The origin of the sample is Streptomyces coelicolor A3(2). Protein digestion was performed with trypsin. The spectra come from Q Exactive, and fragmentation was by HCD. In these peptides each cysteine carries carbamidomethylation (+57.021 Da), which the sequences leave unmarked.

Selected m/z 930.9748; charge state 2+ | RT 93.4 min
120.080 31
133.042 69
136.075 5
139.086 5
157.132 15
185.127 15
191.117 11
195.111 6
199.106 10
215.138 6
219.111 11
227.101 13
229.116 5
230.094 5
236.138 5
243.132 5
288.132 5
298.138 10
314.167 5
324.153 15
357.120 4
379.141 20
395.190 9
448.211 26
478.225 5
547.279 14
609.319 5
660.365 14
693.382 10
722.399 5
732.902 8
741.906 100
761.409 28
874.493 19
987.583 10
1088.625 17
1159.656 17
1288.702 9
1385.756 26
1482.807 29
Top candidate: FACPPEATLLTLVGRES
Reliability: 0.99
Calculated mass: 1859.9451 Da
Error: -5.4 ppm
Explained intensity: 87%
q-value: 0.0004
Source protein: Secreted protein (SCO3582, Q9X935)
Position in protein: 293-309
Observed mass: 1859.935 Da
Peak labels:
immonium F	120.08
immonium C(cam)	133.04
a2	191.12
PP internal	195.11
PE-CO internal	199.11
TL internal	215.14
b2	219.11
PE internal	227.10
PEA internal	298.14
PPE internal	324.15
b3	379.14
PPEA internal	395.19
y4	448.21
y5	547.28
PPEATL internal	609.32
y6	660.37
y13^2+	693.38
y14-H2O^2+	732.90
y14^2+	741.91
y7	761.41
y8	874.49
y9	987.58
y10	1088.63
y11	1159.66
y12	1288.70
y13	1385.76
y14	1482.81